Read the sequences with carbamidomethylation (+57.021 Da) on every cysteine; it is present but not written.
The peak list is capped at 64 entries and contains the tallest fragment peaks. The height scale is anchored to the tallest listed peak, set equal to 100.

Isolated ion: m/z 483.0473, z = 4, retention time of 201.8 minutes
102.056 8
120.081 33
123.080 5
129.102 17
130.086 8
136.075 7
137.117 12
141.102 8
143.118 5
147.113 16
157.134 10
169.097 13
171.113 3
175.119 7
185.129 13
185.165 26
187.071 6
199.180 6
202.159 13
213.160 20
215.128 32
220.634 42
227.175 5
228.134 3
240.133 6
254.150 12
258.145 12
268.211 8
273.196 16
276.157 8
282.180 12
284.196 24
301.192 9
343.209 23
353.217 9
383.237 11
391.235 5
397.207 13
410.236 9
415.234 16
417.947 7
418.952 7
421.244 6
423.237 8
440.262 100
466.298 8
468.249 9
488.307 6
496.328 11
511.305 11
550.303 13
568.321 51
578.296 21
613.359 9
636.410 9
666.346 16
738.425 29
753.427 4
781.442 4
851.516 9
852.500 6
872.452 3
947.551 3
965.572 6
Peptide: LVALSEPALALLGLGAPPAR
Reliability: 0.99
Runners-up: nothing close
Chemical formula: C89H153N23O24 | Calculated mass: 1928.1459 Da | Precursor mass error: +7.4 ppm | Source protein: Protein adenylyltransferase SelO, mitochondrial (SELENOO, Q9BVL4) | Location: 95-114 | Taxon: Homo sapiens | Precursor neutral mass: 1928.160 Da
Identified fragments: {"y4": 440.262, "y6": 568.321, "y4 2+": 220.634, "y8": 738.425, "a2": 185.165, "b3": 284.196, "y3": 343.209, "b2": 213.160, "int(PA)": 169.097, "int(AL)": 185.129, "int(PAL)": 282.180, "y5": 511.305, "int(AL-CO)": 157.134, "y9": 851.516, "int(PALA)": 353.217, "b6": 613.359, "int(PA-CO)": 141.102, "y4-NH3": 423.237, "imm. E": 102.056, "b5-H2O": 466.298, "y1": 175.119, "b10": 965.572, "int(LL-CO)": 199.180, "int(LL)": 227.175, "int(VA-CO)": 143.118, "b8": 781.442, "int(VA)": 171.113, "b10-H2O": 947.551, "int(GLG)": 228.134}

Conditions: organism=Homo sapiens. Recorded for this sample: material: prostate tissue, FFPE radical prostatectomy; extract: whole cell protein extract, FASP digest; method: super-SILAC spike-in, SAX fractionation, Q Exactive. The proteins were cleaved with trypsin. Frag. method: HCD.